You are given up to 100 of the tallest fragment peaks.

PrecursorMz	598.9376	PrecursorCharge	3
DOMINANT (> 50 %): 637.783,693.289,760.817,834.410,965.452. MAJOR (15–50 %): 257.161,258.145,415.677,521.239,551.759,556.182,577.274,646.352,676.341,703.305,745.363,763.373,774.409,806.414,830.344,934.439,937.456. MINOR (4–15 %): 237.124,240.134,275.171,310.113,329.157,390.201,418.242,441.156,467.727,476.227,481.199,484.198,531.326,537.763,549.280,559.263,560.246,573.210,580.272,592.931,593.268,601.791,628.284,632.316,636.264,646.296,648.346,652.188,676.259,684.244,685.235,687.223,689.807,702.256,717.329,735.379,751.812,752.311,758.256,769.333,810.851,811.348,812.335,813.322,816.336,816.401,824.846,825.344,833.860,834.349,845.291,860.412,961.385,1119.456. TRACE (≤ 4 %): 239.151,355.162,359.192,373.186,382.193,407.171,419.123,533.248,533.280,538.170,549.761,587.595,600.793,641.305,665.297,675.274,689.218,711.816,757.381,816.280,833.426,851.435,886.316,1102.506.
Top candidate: GRDFTVSAMHGDMDQK, very strong
Monoisotopic mass: 1793.7825 Da; Stretches of unproven order: G1-D3
Fragment assignments:
- 275.171: y2
- 390.201: y3
- 521.239: y4
- 636.264: y5
- 693.289: y6
- 830.344: y7
- 415.677: y7++
- 961.385: y8
- 481.199: y8++
- 1119.456: y10
- 329.157: b3
- 476.227: b4
- 577.274: b5
- 676.341: b6
- 763.373: b7
- 382.193: b7++
- 834.410: b8
- 965.452: b9
- 1102.506: b10
- 551.759: b10++
- 580.272: b11++
- 637.783: b12++
- 703.305: b13++
- 760.817: b14++
- 824.846: b15++
- 257.161: y2-H2O
- 258.145: y2-NH3
- 675.274: y6-H2O
- 676.259: y6-NH3
- 812.335: y7-H2O
- 813.322: y7-NH3
- 559.263: b5-H2O
- 560.246: b5-NH3
- 745.363: b7-H2O
- 373.186: b7-H2O++
- 816.401: b8-H2O
- 751.812: b14-H2O++
- 752.311: b14-NH3++
- 816.336: b15-NH3++
- 549.280: a5
- 648.346: a6
- 735.379: a7
- 806.414: a8
- 937.456: a9
- 592.931: precursor-H2O+++
- 310.113: int. HGD
- 359.192: int. TVSA
- 419.123: int. GDMD
- 441.156: int. MHGD
- 825.344: b15++ isotope

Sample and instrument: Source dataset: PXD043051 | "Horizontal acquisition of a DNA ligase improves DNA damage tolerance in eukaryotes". organism=Adineta vaga. Sample conditions: material: whole animal soluble protein extract. The enzyme used for digestion was trypsin. Source instrument: timsTOF Pro.